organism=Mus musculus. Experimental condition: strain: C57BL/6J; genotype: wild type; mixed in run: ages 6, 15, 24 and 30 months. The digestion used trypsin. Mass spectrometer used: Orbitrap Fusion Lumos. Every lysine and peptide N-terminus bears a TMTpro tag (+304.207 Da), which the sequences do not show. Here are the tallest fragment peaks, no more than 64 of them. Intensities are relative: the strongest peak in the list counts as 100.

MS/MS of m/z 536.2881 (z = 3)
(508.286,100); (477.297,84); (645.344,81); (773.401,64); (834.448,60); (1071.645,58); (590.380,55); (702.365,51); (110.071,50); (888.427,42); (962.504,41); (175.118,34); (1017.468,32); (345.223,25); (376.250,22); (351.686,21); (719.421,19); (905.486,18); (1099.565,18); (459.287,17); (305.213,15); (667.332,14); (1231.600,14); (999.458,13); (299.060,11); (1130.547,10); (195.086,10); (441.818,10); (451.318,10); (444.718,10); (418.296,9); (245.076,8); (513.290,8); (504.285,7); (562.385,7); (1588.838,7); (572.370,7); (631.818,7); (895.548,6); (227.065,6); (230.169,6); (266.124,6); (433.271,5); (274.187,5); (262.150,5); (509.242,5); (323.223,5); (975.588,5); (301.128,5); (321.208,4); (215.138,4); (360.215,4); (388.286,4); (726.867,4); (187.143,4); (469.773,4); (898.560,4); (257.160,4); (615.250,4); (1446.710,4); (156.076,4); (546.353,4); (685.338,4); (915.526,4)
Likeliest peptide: ATLEDAGHYAVR, probability 0.99
PTMs: only the fixed ones; Chemical formula: C64[13C]7H112N18[15N]2O22; Theoretical neutral mass: 1605.8436 Da; Bond coverage: 11 of 11; Protein match: Myosin-binding protein C, cardiac-type (Mybpc3, O70468); Organism: Mus musculus; Measured neutral mass: 1605.842 Da; Cleavage: one end was not made by the enzyme
Peak identities:
ion	m/z
imm H	110.07
y1	175.12
internal TL-CO	187.14
internal GH	195.09
internal TL	215.14
internal ED-H2O	227.07
internal ED	245.08
y2-NH3	257.16
internal AGH	266.12
y2	274.19
internal HY	301.13
cleaved tag	305.21
y3	345.22
y6^2+	351.69
b1	376.25
y8^2+	444.72
b2-H2O	459.29
b2	477.30
y4	508.29
y9^2+	509.24
a3	562.39
b3-H2O	572.37
b3	590.38
b9^2+	631.82
y5	645.34
b10^2+	667.33
y6-NH3	685.34
y6	702.37
b4	719.42
y7	773.40
b5	834.45
y8	888.43
b6	905.49
b7	962.50
y9-H2O	999.46
y9	1017.47
b8	1099.57
y10	1130.55
y11	1231.60